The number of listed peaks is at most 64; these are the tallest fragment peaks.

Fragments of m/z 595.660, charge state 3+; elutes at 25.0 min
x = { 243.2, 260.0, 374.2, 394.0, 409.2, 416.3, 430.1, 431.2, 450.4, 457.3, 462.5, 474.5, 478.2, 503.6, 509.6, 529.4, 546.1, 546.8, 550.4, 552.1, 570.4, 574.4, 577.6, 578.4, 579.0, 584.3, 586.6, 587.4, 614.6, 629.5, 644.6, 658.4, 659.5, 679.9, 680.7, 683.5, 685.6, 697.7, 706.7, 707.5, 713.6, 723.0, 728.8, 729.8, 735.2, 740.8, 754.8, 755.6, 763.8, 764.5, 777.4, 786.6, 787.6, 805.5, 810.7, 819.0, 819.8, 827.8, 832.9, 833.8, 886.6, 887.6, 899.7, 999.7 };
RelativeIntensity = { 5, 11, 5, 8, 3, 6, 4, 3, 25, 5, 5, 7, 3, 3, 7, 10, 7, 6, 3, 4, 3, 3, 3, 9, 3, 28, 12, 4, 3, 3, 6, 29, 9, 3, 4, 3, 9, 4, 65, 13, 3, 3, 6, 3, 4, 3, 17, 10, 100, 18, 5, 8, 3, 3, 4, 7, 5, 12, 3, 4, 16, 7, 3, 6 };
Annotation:
416.3,y3
529.4,y4
658.4,y5
786.6,y6
394.0,y6^2
899.7,y7
450.4,y7^2
550.4,y9^2
614.6,y10^2
706.7,y12^2
763.8,y13^2
827.8,y14^2
260.0,b2
374.2,b3
886.6,b8
685.6,b12^2
243.2,b2-NH3
659.5,y5 iso1
787.6,y6 iso1
887.6,b8 iso1
Possible peptides:
1) MQNPSKAEIKEILQR (prob. 0.99)
Modified residues: none | Formula: C76H133N23O24S | Intensity explained: 56% | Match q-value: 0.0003 | Order not shown by the fragments: P4-S5, A7-E8, L13-R15

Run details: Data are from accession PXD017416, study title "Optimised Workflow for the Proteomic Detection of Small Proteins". Taxonomy: Bacillus subtilis subsp. subtilis str. 168. Experimental condition: strain: 168 trp+; material: cells (intracellular proteins); extract: Arg-C digest; method: LTQ Orbitrap Elite, CID. Fragmentation type: CID. Low-resolution MS/MS; allow 0.5 m/z on fragment masses.